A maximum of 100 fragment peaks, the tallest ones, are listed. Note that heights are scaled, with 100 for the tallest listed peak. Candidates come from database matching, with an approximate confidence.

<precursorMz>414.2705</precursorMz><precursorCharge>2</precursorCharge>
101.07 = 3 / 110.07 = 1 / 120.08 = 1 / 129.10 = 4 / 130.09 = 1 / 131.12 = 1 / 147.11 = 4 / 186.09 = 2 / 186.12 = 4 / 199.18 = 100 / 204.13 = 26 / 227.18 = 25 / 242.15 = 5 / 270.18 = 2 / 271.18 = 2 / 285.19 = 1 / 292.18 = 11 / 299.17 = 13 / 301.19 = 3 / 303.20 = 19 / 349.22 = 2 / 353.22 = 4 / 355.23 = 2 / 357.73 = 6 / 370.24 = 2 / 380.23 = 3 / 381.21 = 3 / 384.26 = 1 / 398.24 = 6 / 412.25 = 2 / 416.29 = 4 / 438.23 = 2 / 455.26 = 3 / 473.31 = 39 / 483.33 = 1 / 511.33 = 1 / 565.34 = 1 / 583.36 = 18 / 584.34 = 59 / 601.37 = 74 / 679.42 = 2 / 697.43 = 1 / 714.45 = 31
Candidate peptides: {"LLQGLVGK": "99%"}
Calculated monoisotopic mass: 826.5276 Da; Neutral mass: 826.526 Da; Residues whose order the peaks leave open: none
Fragment matches:
| m/z | ion |
|---|---|
| 147.11 | y1 |
| 204.13 | y2 |
| 303.20 | y3 |
| 416.29 | y4 |
| 473.31 | y5 |
| 601.37 | y6 |
| 301.19 | y6 2+ |
| 714.45 | y7 |
| 357.73 | y7 2+ |
| 227.18 | b2 |
| 355.23 | b3 |
| 412.25 | b4 |
| 129.10 | y1-H2O |
| 130.09 | y1-NH3 |
| 186.12 | y2-H2O |
| 285.19 | y3-H2O |
| 584.34 | y6-NH3 |
| 697.43 | y7-NH3 |
| 349.22 | y7-NH3 2+ |
| 199.18 | a2 |
| 384.26 | a4 |
| 186.09 | internal-QG |
| 242.15 | internal-LQ |
| 270.18 | internal-GLV |
| 299.17 | internal-LQG |
| 398.24 | internal-QGLV |
| 101.07 | immonium Q |

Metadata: Recorded for this sample: run type: standard. The experiment used HCD for fragmentation. Sample: chemically synthesised peptides.